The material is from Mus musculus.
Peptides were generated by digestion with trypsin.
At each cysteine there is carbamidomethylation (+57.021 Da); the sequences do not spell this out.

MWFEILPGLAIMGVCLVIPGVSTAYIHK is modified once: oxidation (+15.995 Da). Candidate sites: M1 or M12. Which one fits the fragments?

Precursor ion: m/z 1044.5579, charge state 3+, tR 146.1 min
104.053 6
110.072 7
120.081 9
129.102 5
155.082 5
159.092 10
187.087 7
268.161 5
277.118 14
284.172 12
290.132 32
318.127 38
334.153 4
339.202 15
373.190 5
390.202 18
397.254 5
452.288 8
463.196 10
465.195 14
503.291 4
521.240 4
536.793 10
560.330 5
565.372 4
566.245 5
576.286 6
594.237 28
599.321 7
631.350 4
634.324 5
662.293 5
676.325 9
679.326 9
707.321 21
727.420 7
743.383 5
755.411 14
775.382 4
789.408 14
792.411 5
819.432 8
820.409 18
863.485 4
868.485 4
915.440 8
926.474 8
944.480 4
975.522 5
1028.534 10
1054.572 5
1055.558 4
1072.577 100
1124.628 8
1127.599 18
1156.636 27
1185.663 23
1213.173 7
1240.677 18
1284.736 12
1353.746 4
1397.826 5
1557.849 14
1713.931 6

The ions b2 at 318.127, b4 at 594.237 and y22++ at 1156.636 fit M12 and not M1. The modification sits at M12, so the peptide is MWFEILPGLAIM(+15.99)GVCLVIPGVSTAYIHK.

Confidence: confident
Assigned peaks: 104.053: M immonium, 110.072: H immonium, 120.081: F immonium, 129.102: y1-H2O, 155.082: PG internal, 159.092: W immonium, 277.118: FE internal, 284.172: y2, 290.132: a2, 318.127: b2, 334.153: WF internal, 339.202: PGLA internal, 373.190: VCL internal, 390.202: FEI internal, 397.254: y3, 452.288: PGLAI internal, 463.196: WFE internal, 465.195: b3, 536.793: y10++, 566.245: a4, 576.286: WFEI internal, 594.237: b4, 599.321: PGLAIM(+15.99) internal, 631.350: y5, 679.326: a5, 707.321: b5, 792.411: a6, 819.432: y7, 820.409: b6, 975.522: y9, 1054.572: y10-H2O, 1055.558: y10-NH3, 1072.577: y10, 1124.628: y22-CH4SO++, 1156.636: y22++, 1185.663: y11, 1213.173: y23++, 1284.736: y12, 1397.826: y13, 1557.849: y14, 1713.931: y16